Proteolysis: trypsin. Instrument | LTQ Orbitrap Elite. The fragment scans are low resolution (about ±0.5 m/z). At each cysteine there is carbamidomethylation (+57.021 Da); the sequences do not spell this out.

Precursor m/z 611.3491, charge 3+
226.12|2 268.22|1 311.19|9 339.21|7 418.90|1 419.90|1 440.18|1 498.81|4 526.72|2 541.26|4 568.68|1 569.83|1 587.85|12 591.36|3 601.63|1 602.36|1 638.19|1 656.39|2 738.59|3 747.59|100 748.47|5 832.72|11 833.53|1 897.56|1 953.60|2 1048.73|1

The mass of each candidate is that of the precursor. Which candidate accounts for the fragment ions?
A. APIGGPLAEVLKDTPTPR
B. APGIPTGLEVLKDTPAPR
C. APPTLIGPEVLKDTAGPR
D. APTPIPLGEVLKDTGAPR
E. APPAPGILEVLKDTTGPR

B
For the b and y ions, the match counts are 3 for A, 10 for B, 3 for C, 2 for D and 2 for E.

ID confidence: high
Fragment annotation:
541.26,y5+
656.39,y6+
897.56,y8+
747.59,y14++
832.72,y16++
587.85,y17+++
226.12,b3+
339.21,b4+
738.59,y14-H2O++
311.19,a4+